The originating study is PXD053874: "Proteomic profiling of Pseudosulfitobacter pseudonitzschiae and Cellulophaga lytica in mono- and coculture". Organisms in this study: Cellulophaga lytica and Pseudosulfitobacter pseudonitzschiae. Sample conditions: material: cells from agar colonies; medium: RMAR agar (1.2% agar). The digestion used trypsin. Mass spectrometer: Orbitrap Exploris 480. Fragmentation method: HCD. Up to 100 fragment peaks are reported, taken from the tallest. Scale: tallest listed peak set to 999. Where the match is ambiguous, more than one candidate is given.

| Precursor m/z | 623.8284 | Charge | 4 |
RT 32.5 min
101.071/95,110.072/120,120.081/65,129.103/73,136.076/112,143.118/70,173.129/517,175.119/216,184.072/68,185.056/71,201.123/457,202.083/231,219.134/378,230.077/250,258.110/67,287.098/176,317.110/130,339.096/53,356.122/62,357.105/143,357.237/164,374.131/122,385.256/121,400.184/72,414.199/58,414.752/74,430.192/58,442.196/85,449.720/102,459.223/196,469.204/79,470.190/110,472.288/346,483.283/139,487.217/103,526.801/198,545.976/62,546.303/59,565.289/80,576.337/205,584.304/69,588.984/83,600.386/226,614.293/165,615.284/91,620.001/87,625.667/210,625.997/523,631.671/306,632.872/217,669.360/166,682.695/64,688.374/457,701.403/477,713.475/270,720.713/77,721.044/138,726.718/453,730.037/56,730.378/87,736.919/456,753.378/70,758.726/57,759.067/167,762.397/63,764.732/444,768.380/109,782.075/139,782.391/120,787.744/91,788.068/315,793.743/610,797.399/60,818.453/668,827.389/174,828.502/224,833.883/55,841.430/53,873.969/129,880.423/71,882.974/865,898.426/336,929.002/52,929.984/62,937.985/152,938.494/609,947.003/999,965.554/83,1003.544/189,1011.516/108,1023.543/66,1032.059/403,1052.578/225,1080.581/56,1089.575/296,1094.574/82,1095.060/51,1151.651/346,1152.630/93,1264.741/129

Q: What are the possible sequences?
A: ISNDGLQEYAHIVSHDLKSPLR
Estimated probability: 0.99
Other possibilities: nothing close

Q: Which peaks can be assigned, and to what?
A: y1 at 175.119 | y3 at 385.256 | y4 at 472.288 | y5 at 600.386 | y6 at 713.475 | y6²⁺ at 357.237 | y7 at 828.502 | y7²⁺ at 414.752 | y8 at 965.554 | y8²⁺ at 483.283 | y9 at 1052.578 | y9²⁺ at 526.801 | y10 at 1151.651 | y10²⁺ at 576.337 | y11 at 1264.741 | y11²⁺ at 632.872 | y12²⁺ at 701.403 | y13²⁺ at 736.919 | y14²⁺ at 818.453 | y14³⁺ at 545.976 | y15²⁺ at 882.974 | y15³⁺ at 588.984 | y16²⁺ at 947.003 | y16³⁺ at 631.671 | y17²⁺ at 1003.544 | y17³⁺ at 669.360 | y18²⁺ at 1032.059 | y18³⁺ at 688.374 | y19²⁺ at 1089.575 | y19³⁺ at 726.718 | y20³⁺ at 764.732 | y21³⁺ at 793.743 | b2 at 201.123 | b4 at 430.192 | b5 at 487.217 | y15-H2O²⁺ at 873.969 | y16-H2O²⁺ at 937.985 | y16-NH3²⁺ at 938.494 | y18-NH3²⁺ at 1023.543 | y19-H2O²⁺ at 1080.581 | b5-H2O at 469.204 | b5-NH3 at 470.190 | a2 at 173.129 | a5 at 459.223 | int(SN-H2O) at 184.072 | int(SN) at 202.083 | int(ND) at 230.077 | int(QE) at 258.110 | int(NDG) at 287.098 | int(SND) at 317.110 | int(SNDG) at 374.131 | int(NDGL) at 400.184 | int(DGLQ) at 414.199 | imm(Q) at 101.071 | imm(H) at 110.072 | imm(Y) at 136.076

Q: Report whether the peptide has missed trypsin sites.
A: Number missed: 1, directly after K18.

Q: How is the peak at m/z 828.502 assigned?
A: At m/z 828.502 the ion is y7, which denotes the last 7 residues (DLKSPLR), charge 1+.

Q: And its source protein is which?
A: histidine kinase (Celly_1239, F0RGN8, Cellulophaga lytica), residues 438 to 459.